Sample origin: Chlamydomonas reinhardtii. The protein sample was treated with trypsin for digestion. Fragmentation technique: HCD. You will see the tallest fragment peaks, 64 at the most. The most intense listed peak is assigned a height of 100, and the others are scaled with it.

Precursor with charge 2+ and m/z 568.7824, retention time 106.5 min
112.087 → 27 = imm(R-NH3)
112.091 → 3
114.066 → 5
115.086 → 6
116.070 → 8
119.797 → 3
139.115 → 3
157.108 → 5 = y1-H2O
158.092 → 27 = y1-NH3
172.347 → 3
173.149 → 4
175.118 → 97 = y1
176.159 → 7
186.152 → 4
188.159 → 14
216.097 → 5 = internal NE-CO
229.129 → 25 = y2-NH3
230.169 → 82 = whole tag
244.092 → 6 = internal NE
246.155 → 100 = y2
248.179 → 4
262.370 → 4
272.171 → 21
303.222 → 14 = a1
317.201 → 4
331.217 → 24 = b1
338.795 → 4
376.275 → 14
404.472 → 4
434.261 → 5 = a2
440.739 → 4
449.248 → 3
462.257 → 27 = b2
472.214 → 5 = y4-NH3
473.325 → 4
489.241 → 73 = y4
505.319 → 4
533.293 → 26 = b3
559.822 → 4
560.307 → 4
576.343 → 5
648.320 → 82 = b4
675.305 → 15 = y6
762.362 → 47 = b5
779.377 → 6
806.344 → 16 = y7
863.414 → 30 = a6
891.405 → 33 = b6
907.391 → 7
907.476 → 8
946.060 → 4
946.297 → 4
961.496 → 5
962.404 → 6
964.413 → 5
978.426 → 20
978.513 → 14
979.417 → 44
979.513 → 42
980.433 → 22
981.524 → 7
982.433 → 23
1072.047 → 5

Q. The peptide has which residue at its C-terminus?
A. Arginine, R.

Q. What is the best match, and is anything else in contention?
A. [+229.1629]-TMADNEAR
Reliability: 99%
Alternatives: -